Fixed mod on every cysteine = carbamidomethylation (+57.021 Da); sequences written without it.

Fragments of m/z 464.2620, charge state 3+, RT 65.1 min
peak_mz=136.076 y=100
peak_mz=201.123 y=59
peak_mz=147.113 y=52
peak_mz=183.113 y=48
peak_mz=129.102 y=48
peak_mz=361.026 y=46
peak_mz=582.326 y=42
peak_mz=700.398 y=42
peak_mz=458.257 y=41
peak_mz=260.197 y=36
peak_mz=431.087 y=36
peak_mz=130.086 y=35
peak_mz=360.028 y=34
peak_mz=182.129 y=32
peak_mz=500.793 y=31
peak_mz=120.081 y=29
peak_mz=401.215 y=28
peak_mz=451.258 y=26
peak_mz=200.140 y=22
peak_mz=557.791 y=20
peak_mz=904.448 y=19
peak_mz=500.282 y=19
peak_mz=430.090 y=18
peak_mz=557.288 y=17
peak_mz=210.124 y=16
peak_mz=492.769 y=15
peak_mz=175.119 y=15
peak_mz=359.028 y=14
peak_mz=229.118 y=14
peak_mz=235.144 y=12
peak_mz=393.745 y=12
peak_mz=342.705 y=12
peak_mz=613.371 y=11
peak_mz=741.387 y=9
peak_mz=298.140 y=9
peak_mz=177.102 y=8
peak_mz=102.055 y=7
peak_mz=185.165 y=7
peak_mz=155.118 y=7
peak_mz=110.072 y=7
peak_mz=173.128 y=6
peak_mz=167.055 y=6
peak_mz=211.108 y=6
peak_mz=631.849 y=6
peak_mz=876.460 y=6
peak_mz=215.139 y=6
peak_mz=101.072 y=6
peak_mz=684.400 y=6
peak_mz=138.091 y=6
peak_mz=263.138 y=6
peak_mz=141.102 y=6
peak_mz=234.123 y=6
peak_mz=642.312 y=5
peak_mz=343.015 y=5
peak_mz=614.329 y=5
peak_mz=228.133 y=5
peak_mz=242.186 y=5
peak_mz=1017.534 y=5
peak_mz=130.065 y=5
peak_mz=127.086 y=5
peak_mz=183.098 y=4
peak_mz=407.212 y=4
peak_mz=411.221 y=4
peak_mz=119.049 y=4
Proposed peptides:
1. QVYVDRLQELK, probability 99%
PTMs: none; Monoisotopic mass: 1389.7616 Da; Precursor error: +1.8 ppm; Protein: Heat shock 70 kDa protein 4L (Hspa4l, P48722); Location: 672-682; Neutral mass: 1389.764 Da; Residues whose order the peaks leave open: Q1-V2, R6-E9
Assignments: 136.076 [imm. Y], 147.113 [y(1)], 129.102 [y(1)-18], 582.326 [y(9)^2], 458.257 [parent-18^3], 260.197 [y(2)], 130.086 [y(1)-17], 500.793 [y(8)^2], 451.258 [y(7)^2], 200.140 [a(2)], 557.791 [b(9)-18^2 isotope], 557.288 [b(9)-18^2], 210.124 [b(2)-18], 492.769 [b(8)-18^2], 235.144 [int(VY-28)], 393.745 [y(6)^2], 102.055 [imm. E], 211.108 [b(2)-17], 101.072 [a(1)], 263.138 [int(VY)], 228.133 [b(2)], 242.186 [y(2)-18]

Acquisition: Species of origin: Mus musculus. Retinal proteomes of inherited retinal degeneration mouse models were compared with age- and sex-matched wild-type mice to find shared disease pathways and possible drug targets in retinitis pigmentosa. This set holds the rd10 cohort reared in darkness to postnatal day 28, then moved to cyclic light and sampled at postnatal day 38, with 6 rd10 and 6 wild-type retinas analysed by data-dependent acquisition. Sample conditions: material: retina; genotype: wild type; health: healthy; time: postnatal day 38; setting: dark rearing to postnatal day 28, then cyclic light rearing for 9 days; sex: female. The proteins had been digested by trypsin. MS/MS on Q Exactive, fragmentation by HCD.